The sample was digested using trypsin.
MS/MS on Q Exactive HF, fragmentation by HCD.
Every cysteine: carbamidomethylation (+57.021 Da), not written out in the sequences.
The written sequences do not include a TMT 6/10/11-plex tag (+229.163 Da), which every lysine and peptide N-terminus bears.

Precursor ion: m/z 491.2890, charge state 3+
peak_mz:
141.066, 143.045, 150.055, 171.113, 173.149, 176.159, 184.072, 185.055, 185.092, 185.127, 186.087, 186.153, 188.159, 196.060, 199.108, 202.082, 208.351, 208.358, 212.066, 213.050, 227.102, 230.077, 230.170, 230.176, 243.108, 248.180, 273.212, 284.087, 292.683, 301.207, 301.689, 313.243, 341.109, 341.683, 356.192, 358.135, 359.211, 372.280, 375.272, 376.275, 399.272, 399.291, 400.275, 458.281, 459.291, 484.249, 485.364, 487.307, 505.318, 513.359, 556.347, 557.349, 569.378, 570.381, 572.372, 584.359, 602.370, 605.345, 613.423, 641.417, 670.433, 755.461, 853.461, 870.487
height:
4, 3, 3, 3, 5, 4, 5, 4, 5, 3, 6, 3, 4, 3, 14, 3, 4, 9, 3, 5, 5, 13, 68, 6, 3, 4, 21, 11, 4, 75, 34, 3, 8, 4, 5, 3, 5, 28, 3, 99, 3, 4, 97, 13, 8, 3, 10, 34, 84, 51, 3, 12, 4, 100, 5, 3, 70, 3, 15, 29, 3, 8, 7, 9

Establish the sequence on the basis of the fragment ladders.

The precursor at m/z 491.2890, charge 3+, has a neutral mass of 1470.845 Da.

y series from the C-terminal end, starting value H2O + H+ (19.018):
y1 376.275: +357.257 = K(+229.16)
y2 505.318: +129.043 = E
y3 602.370: +97.052 = P
MH+ minus the last y ion: 869.48 = an unread stretch

b ladder, read from the N-terminal end, beginning with a proton (1.007):
b1 301.207: +300.200 = A with the terminal +229.16
b2 400.275: +99.068 = V
b3 513.359: +113.084 = L/I
b4 570.381: +57.022 = G
b5 641.417: +71.036 = A
b6 755.461: +114.044 = N
b7 870.487: +115.026 = D
From the end of the b ladder to the whole peptide (MH+, less water): 583.35 = an unread stretch

Match = AVLGANDPEK, mass (calc.) = 1470.845 Da. The steps do not tell L from I, so the letters chosen there are not shown by the ladders.

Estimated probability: 99%
Fragment matches: {"171.113": "LG internal", "186.087": "AN internal", "199.108": "PE-CO internal", "202.082": "ND-CO internal", "227.102": "PE internal", "230.077": "ND internal", "230.170": "tag ion", "243.108": "GAN internal", "273.212": "a1", "292.683": "y3-H2O²⁺", "301.207": "b1", "301.689": "y3²⁺", "356.192": "LGAN internal", "358.135": "GAND internal", "372.280": "a2", "376.275": "y1", "400.275": "b2", "485.364": "a3", "487.307": "y2-H2O", "505.318": "y2", "513.359": "b3", "570.381": "b4", "584.359": "y3-H2O", "602.370": "y3", "613.423": "a5", "641.417": "b5", "755.461": "b6", "853.461": "b7-NH3", "870.487": "b7"}